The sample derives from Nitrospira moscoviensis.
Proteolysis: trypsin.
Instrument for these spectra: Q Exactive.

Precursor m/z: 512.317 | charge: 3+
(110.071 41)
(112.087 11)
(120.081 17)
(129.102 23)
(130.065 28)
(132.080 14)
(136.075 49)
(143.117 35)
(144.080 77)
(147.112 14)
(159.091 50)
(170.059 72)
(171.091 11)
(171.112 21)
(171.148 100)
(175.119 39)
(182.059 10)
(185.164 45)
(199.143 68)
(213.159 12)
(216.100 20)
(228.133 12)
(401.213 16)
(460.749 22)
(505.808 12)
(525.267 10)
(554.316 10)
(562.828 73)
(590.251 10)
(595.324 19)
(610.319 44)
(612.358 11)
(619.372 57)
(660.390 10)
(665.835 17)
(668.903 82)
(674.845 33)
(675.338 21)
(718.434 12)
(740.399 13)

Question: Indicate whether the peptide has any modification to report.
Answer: Modifications to report: none.

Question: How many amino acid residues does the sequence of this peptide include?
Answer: Its length is 14 residues.

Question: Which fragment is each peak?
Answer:
  175.119 y1 +R
  612.358 y5
  505.808 y9 2+
  562.828 y10 2+ +N
  619.372 y11 2+ +I
  668.903 y12 2+ +V
  718.434 y13 2+ +V
  199.143 b2 +VV
  595.324 y5-NH3
  554.316 y10-NH3 2+
  660.390 y12-NH3 2+
  171.148 a2
  112.087 immonium R-NH3

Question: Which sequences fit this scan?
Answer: VVVINTALLPRPSR
Certainty: high, 99%